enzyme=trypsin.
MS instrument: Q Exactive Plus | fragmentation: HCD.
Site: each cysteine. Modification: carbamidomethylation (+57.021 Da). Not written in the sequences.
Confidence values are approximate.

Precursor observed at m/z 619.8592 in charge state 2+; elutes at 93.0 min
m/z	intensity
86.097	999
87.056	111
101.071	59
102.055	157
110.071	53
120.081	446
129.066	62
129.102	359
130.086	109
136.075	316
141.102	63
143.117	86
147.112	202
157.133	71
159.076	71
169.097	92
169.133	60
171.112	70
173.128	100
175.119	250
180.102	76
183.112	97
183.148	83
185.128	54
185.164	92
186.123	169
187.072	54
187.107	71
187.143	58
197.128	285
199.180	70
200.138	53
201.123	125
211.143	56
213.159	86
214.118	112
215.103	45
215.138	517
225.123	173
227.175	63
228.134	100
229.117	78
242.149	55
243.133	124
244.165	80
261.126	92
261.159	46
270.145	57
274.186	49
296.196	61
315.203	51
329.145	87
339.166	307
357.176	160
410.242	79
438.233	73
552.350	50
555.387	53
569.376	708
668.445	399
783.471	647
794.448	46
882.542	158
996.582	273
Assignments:
imm L/I 86.10
imm N 87.06
a1 102.06
internal VP-CO 169.13
y1 175.12
internal NV-CO 186.12
internal VD-CO 187.11
internal VP 197.13
internal IN-CO 200.14
internal NV 214.12
internal VD 215.10
a2 215.14
b2-H2O 225.12
internal IN 228.13
b2 243.13
y2 274.19
internal VPV 296.20
internal NVD 329.15
b3-H2O 339.17
b3 357.18
b4-H2O 438.23
y5-NH3 552.35
y5 569.38
y6 668.45
y7 783.47
y8 882.54
y9 996.58
Peptide: EINVDVPVVVR
Match probability: 0.99
Other contenders: nothing close
Mods: none
Theoretical neutral mass: 1237.7030 Da
Error: +0.7 ppm
Matched intensity: 63%
Bond coverage: 7 of 10
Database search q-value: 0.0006
Stretches of unproven order: E1-I2, P7-V9